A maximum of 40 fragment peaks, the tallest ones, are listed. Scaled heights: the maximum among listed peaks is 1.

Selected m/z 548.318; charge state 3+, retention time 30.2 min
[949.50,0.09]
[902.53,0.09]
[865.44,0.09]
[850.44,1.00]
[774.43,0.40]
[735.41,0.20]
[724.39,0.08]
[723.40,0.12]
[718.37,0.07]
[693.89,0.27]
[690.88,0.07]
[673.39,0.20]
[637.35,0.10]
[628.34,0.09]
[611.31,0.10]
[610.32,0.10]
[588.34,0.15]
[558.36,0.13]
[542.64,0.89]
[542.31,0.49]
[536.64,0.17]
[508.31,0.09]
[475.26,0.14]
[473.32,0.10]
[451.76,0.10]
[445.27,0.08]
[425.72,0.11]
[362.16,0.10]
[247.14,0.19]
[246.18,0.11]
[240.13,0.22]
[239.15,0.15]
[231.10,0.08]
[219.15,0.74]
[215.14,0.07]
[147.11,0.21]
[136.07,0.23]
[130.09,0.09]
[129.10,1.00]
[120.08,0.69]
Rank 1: QKLEELKTDLAQVK (confident, 99%)
Chemical formula: C72H127N19O24
Monoisotopic mass: 1641.9301 Da
Cleavages seen: 10 of 13
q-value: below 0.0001
From protein: Lysosome-Related Organelle protein (lro-1, Q23179)
Location: 194-207
Taxon: Caenorhabditis elegans
Neutral mass: 1641.932 Da
Residues the ladder does not order: Q1-K2, A11-Q12
What each peak is:
* 120.08 = b2-H2O²⁺
* 129.10 = y1-H2O
* 130.09 = y1-NH3
* 147.11 = y1
* 239.15 = b2-H2O
* 240.13 = b2-NH3
* 246.18 = y2
* 445.27 = y4
* 451.76 = y8²⁺
* 508.31 = y9²⁺
* 542.31 = prec-H2O³⁺
* 542.64 = prec-NH3³⁺
* 558.36 = y5
* 610.32 = b5-H2O
* 611.31 = b5-NH3
* 637.35 = y11²⁺
* 673.39 = y6
* 693.89 = y12²⁺
* 723.40 = b6-H2O
* 724.39 = b6-NH3
* 774.43 = y7
* 902.53 = y8

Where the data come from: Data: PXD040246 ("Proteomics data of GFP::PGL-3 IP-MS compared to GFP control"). The material is from Caenorhabditis elegans. Conditions of this sample: material: embryos; treatment: heat stress (26 °C); extract: GFP-Trap immunoprecipitation. The enzyme used for digestion was trypsin. Measured on Orbitrap Exploris 480 (HCD).